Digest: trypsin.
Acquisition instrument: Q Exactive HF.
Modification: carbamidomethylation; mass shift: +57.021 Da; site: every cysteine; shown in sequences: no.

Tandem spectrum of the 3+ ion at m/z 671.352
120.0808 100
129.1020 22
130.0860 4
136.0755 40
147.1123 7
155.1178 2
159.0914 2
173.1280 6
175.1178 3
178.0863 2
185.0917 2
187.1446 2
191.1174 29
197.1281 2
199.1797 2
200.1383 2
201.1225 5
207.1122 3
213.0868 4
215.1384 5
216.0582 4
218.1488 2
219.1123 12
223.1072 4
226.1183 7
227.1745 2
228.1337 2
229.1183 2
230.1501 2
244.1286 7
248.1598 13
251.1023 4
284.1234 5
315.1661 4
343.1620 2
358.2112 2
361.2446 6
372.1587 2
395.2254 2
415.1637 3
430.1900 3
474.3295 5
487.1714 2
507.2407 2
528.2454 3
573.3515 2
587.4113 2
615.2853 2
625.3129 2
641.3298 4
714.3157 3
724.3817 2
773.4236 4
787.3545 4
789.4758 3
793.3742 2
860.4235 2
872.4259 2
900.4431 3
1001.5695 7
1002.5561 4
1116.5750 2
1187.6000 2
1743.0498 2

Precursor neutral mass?
The neutral mass is 2011.034 Da, from (m/z − 1.00728) × 3.

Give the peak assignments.
mz,ion
147.1123,y1 +K
248.1598,y2 +T
361.2446,y3 +L
474.3295,y4 +L
587.4113,y5 +L
1001.5695,y9
219.1123,b2 +FA
129.1020,y1-H2O
130.0860,y1-NH3
230.1501,y2-H2O
191.1174,a2
173.1280,internal-SI-CO
185.0917,internal-DP-CO
187.1446,internal-LT-CO
197.1281,internal-LT-H2O
199.1797,internal-LL-CO
200.1383,internal-KA
201.1225,internal-SI
213.0868,internal-DP
215.1384,internal-LT
223.1072,internal-YS-CO
227.1745,internal-LL
229.1183,internal-ID
244.1286,internal-DK
251.1023,internal-YS
284.1234,internal-ADP
315.1661,internal-DKA
415.1637,internal-PDAM
430.1900,internal-DKAD
528.2454,internal-PDAML
641.3298,internal-PDAMLL
120.0808,imm(F)
136.0755,imm(Y)

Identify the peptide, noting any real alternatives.
FAYSIDKADPDAMLLLTK - 99%

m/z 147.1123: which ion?
m/z 147.1123 corresponds to y1, i.e. the last residue (K), charge 1+.